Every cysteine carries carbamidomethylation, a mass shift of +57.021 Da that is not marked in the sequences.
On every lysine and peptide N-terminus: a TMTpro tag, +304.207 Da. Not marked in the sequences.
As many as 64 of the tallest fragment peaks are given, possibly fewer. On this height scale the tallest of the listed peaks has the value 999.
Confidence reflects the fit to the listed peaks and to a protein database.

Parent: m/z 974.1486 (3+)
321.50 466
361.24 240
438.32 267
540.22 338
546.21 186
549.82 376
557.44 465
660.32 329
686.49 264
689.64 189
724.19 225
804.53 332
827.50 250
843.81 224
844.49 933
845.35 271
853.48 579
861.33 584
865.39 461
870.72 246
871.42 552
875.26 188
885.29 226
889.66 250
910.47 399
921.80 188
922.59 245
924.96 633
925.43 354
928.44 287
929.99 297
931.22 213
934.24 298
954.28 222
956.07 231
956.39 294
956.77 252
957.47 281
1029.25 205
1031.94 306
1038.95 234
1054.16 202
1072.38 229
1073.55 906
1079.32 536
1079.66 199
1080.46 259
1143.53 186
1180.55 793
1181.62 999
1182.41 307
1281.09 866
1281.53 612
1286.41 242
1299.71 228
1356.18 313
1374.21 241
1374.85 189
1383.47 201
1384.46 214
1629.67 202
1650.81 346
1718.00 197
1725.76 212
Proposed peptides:
  ADGSTETLTPTDQQVDLGDDPVSVR (confidence 0.90)
Modifications: only the fixed ones
Calculated mass: 2919.4270 Da
Mass error: -1.0 ppm
Share of listed intensity explained: 33%
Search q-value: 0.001
Protein match: Viral protein TPX (KY5_3329c, A0A291QA24)
Protein's organism: Streptomyces formicae
Precursor neutral mass: 2919.424 Da
Marked peaks:
361.24 y3
557.44 y5
827.50 y8-NH3
844.49 y8
845.35 y8 iso1
865.39 b6
871.42 y16++
875.26 b14++
921.80 y17++
924.96 b15++
1038.95 b17++
1072.38 y10
1079.32 b8
1143.53 y21++
1180.55 b9
1281.09 b22++
1299.71 y12

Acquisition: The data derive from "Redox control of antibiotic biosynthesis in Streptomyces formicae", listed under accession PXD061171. The specimen is from Streptomyces formicae. Experimental condition: material: whole-cell biomass; medium: SFM agar; time: 5 days growth. For digestion, trypsin was used. Spectra were acquired by CID fragmentation; the instrument was Orbitrap Eclipse. Low-resolution MS/MS; allow 0.5 m/z on fragment masses.